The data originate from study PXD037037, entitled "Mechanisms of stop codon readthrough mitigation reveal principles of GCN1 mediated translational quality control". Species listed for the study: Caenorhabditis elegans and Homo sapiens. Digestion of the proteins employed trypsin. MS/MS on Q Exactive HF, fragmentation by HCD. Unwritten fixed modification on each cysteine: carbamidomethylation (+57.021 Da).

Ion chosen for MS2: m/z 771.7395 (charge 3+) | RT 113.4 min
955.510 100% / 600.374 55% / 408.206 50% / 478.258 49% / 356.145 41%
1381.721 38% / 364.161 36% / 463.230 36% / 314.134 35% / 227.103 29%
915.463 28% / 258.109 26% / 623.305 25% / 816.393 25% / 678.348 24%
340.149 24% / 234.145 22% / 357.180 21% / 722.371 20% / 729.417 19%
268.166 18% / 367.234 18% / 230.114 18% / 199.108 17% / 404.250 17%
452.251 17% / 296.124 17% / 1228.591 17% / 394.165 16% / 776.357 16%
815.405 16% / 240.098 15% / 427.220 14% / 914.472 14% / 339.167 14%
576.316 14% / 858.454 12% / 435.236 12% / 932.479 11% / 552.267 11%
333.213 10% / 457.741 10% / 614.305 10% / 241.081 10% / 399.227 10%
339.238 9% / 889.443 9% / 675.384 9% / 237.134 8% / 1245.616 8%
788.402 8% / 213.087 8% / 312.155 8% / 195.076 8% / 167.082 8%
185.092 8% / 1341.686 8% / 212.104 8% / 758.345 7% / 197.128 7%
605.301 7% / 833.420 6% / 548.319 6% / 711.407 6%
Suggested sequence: QEVLPEHVPSEIPEEPVAVSK - 99%
PTMs: none | Chemical formula: C103H165N25O35 | Calculated mass: 2312.1900 Da | Precursor error: +2.9 ppm | Bonds covered: 12 of 20 | Source protein: Nucleolar protein 16 (CELE_F49E2.5, A0A4V0IKJ7) | Residues whose order the peaks leave open: Q1-E2, L4-H7, P9-E11, P16-V17, S20-K21
Assignments:
167.082 PS-H2O internal
185.092 PS internal
197.128 VP internal
199.108 PE-CO internal
227.103 PE internal
230.114 a2+
234.145 y2+
237.134 HV internal
240.098 b2-H2O+
241.081 b2-NH3+
258.109 b2+
268.166 PVA internal
296.124 PSE-H2O internal
314.134 PSE internal
333.213 y3+
339.167 b3-H2O+
340.149 b3-NH3+
356.145 PEE internal
357.180 b3+
364.161 PEH internal
367.234 PVAV internal
404.250 y4+
408.206 b7-H2O++
427.220 PSEI internal
452.251 b4-H2O+
457.741 b8-H2O++
463.230 PEHV internal
478.258 y9++
552.267 PEEPV internal
600.374 y6+
614.305 b11-H2O++
623.305 b11++
678.348 b6-H2O+
711.407 y7-H2O+
729.417 y7+
815.405 b7-H2O+
816.393 b7-NH3+
833.420 b7+
858.454 y8+
914.472 b8-H2O+
915.463 b8-NH3+
932.479 b8+
955.510 y9+
1228.591 b11-NH3+
1245.616 b11+
1341.686 b12-NH3+
1381.721 y13+